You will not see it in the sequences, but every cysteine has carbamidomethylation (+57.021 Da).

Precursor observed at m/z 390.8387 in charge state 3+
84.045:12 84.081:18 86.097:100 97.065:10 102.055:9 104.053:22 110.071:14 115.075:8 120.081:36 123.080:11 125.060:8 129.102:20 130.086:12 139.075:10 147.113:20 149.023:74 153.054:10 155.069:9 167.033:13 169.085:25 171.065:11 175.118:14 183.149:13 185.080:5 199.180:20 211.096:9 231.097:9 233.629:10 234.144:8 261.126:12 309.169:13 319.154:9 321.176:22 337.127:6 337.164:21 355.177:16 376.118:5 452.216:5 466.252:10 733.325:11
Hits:
1. TEMEDLMSSK (prob. 0.99)
Molecular formula: C46H79N11O20S2
Calculated mass: 1169.4944 Da
Mass error: -0.1 ppm
Share of listed intensity explained: 39%
Bonds covered: 5 of 9
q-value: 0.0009
Taxon: Mus musculus
Stretches of unproven order: T1-E2, M3-L6
Labelled peaks: 147.11 -> y1 +K, 234.14 -> y2 +S, 321.18 -> y3 +S, 452.22 -> y4 +M, 231.10 -> b2 +TE, 129.10 -> y1-H2O, 130.09 -> y1-NH3, 376.12 -> internal MED, 84.05 -> immonium E-H2O, 84.08 -> immonium K-NH3, 86.10 -> immonium L/I, 102.06 -> immonium E, 104.05 -> immonium M

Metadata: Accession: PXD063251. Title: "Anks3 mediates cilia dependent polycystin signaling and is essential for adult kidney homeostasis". organism=Mus musculus. The sample: strain: Pkd1 flox/flox; Pax8rtTA; TetOCre; material: primary kidney cell culture; extract: anti-Anks3 immunoprecipitate, 75 kDa gel band. Protease used: trypsin. Instrument: Q Exactive Plus.